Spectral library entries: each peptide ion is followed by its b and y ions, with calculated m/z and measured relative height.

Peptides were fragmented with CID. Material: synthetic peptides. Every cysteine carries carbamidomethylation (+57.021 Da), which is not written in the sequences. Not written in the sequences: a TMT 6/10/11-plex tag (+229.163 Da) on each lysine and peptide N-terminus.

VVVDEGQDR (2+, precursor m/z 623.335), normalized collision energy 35
    175.119/10 <y1>
    329.239/170 <b1>
    428.307/160 <b2>
    475.226/290 <y4>
    527.375/140 <b3>
    604.269/889 <y5>
    642.402/999 <b4>
    719.295/60 <y6>
    771.445/230 <b5>
    818.364/100 <y7>
    828.466/30 <b6>
    917.432/240 <y8>
    956.525/50 <b7>
    1071.552/240 <b8>

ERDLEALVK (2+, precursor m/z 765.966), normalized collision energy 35
    359.213/120 <b1>
    372.216/40 <b4^2+>
    376.276/869 <y1>
    436.737/20 <b5^2+>
    472.256/100 <b6^2+>
    475.344/360 <y2>
    515.314/230 <b2>
    528.798/70 <b7^2+>
    578.332/160 <b8^2+>
    586.864/999 <y8^2+>
    588.428/220 <y3>
    630.341/629 <b3>
    659.465/849 <y4>
    743.425/280 <b4>
    788.508/110 <y5>
    872.468/699 <b5>
    901.592/879 <y6>
    943.505/140 <b6>
    1016.619/420 <y7>
    1056.589/310 <b7>
    1155.657/539 <b8>
    1172.720/70 <y8>

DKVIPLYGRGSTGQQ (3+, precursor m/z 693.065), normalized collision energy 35
    345.197/80 <b1>
    351.731/130 <b2^2+>
    401.265/390 <b3^2+>
    457.807/999 <b4^2+>
    506.334/50 <b5^2+>
    562.876/120 <b6^2+>
    577.258/10 <y6>
    582.294/50 <y11^2+>
    638.836/40 <y12^2+>
    644.407/270 <b7^2+>
    672.918/40 <b8^2+>
    702.455/20 <b2>
    750.969/30 <b9^2+>
    779.479/20 <b10^2+>
    790.380/50 <y8>
    801.523/60 <b3>
    822.995/20 <b11^2+>
    866.999/120 <y14^2+>
    873.519/30 <b12^2+>
    902.030/30 <b13^2+>
    914.608/100 <b4>
    953.444/100 <y9>
    966.059/160 <b14^2+>
    1066.528/20 <y10>
    1163.580/440 <y11>
    1276.664/20 <y12>

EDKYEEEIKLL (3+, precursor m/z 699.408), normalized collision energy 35
    359.213/125 <b1>
    416.252/146 <b3^2+>
    474.240/874 <b2>
    497.784/187 <b4^2+>
    562.305/750 <b5^2+>
    602.444/354 <y3>
    626.827/541 <b6^2+>
    691.348/333 <b7^2+>
    715.528/291 <y4>
    747.890/312 <b8^2+>
    811.992/999 <y9^2+>
    844.570/291 <y5>
    869.506/333 <y10^2+>
    926.519/42 <b9^2+>
    973.613/354 <y6>
    1102.656/83 <y7>
    1123.604/42 <b5>
    1252.646/21 <b6>
    1265.719/83 <y8>
    1381.689/42 <b7>
    1494.773/42 <b8>

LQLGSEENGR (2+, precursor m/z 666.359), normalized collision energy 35
    232.140/30 <y2>
    343.254/659 <b1>
    346.183/569 <y3>
    431.207/10 <y8^2+>
    471.313/999 <b2>
    475.226/619 <y4>
    495.236/30 <y9^2+>
    584.397/619 <b3>
    604.269/150 <y5>
    641.418/480 <b4>
    691.301/140 <y6>
    728.450/360 <b5>
    748.322/859 <y7>
    857.493/849 <b6>
    861.406/669 <y8>
    986.536/829 <b7>
    989.465/749 <y9>
    1100.578/240 <b8>
    1157.600/280 <b9>

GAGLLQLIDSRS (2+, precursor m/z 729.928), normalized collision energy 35
    262.151/110 <y2>
    287.192/40 <b1>
    349.183/739 <y3>
    358.229/40 <b2>
    415.250/70 <b3>
    464.210/40 <y4>
    528.334/180 <b4>
    551.317/10 <y10^2+>
    577.294/30 <y5>
    586.835/10 <y11^2+>
    641.418/170 <b5>
    677.406/310 <b11^2+>
    690.378/50 <y6>
    769.477/260 <b6>
    818.437/50 <y7>
    882.561/220 <b7>
    931.521/80 <y8>
    995.645/140 <b8>
    1044.605/20 <y9>
    1101.626/60 <y10>
    1110.672/999 <b9>
    1172.663/30 <y11>
    1197.704/10 <b10>

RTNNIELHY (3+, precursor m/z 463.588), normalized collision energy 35
    182.081/30 <y1>
    301.185/20 <b3^2+>
    319.140/40 <y2>
    358.206/20 <b4^2+>
    414.748/30 <b5^2+>
    432.224/50 <y3>
    479.269/559 <b6^2+>
    535.811/999 <b7^2+>
    604.341/210 <b8^2+>
    957.531/20 <b6>
    1070.616/20 <b7>

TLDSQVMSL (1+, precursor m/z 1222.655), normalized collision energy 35
    444.302/119 <b2>
    559.329/999 <b3>
    646.361/190 <b4>
    664.333/119 <y6>
    774.419/809 <b5>
    873.488/809 <b6>
    1004.528/500 <b7>
    1091.560/309 <b8>